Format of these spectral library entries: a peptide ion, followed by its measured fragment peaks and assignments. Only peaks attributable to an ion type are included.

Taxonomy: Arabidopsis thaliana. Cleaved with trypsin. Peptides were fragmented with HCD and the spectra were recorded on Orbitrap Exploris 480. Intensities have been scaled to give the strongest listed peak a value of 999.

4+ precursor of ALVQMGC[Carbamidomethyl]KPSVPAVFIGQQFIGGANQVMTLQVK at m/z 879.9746
```
(120.081, 999) "Imm-F",
(129.102, 415) "y1-H2O",
(141.102, 127) "internal PA-CO",
(147.112, 149) "y1",
(157.133, 239) "a2",
(169.097, 326) "internal PA",
(185.128, 390) "b2",
(186.087, 208) "internal GQ",
(228.134, 240) "internal VQ",
(246.181, 140) "y2",
(268.165, 326) "internal VPA",
(284.196, 164) "b3",
(314.146, 154) "internal GQQ",
(374.238, 167) "y3",
(412.255, 198) "b4",
(415.233, 187) "internal PAVF",
(588.370, 246) "y5",
(670.349, 121) "b13++",
(719.412, 520) "y6",
(719.880, 157) "b14++",
(760.348, 188) "b7",
(818.484, 302) "y7",
(841.453, 140) "b16-NH3++",
(1060.577, 177) "y9",
(1171.599, 453) "b11",
(1188.647, 192) "y11",
(1245.660, 663) "y12",
(1358.754, 170) "y13",
(1438.772, 116) "b14"
```
Confidence: 0.90

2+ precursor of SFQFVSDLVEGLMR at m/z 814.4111
```
(120.080, 999) "Imm-F",
(175.119, 188) "y1",
(207.112, 486) "a2",
(235.107, 231) "b2",
(276.133, 164) "internal FQ",
(363.166, 412) "b3",
(476.265, 235) "y4",
(510.230, 132) "b4",
(605.305, 204) "y5",
(704.376, 201) "y6",
(817.458, 225) "y7",
(932.491, 239) "y8",
(1019.514, 985) "y9",
(1118.590, 615) "y10",
(1265.646, 502) "y11"
```
Confidence: 0.99